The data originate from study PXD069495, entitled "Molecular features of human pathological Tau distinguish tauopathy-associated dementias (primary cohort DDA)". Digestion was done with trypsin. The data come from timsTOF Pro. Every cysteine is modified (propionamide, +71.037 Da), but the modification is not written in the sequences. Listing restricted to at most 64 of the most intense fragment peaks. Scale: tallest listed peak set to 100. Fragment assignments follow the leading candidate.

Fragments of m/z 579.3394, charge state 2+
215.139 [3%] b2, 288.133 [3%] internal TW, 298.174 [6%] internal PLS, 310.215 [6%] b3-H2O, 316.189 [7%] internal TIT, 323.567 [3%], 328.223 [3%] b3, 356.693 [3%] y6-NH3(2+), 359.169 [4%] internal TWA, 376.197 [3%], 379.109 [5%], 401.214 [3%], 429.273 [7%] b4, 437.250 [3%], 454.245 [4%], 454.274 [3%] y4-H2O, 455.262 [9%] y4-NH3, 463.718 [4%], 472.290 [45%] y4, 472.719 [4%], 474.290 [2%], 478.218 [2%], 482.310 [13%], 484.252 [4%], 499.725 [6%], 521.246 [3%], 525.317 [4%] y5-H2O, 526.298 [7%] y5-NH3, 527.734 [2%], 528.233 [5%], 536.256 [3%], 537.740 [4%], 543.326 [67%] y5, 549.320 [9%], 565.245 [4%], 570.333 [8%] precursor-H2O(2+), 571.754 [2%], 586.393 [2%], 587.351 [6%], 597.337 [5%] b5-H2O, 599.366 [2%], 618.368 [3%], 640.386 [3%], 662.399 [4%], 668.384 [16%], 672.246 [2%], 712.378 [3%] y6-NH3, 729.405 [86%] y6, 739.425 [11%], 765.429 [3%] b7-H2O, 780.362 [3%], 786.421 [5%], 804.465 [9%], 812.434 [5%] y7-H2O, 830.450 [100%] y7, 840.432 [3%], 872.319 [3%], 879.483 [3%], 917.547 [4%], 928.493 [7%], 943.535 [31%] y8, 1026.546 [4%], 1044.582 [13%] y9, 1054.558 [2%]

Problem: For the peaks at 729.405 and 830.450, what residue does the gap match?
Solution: gap=101.045; residue=threonine (T); residue mass=101.048

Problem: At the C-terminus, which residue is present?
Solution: R (arginine).

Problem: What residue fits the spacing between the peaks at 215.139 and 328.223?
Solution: The residue mass of leucine or isoleucine (L/I) is 113.084, which matches the gap of 113.084.

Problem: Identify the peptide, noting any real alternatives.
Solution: LTITWAPLSR
P(correct): 0.99

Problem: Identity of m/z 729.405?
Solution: The ion y6 gives the peak at m/z 729.405; it corresponds to the last 6 residues (WAPLSR), charge 1+.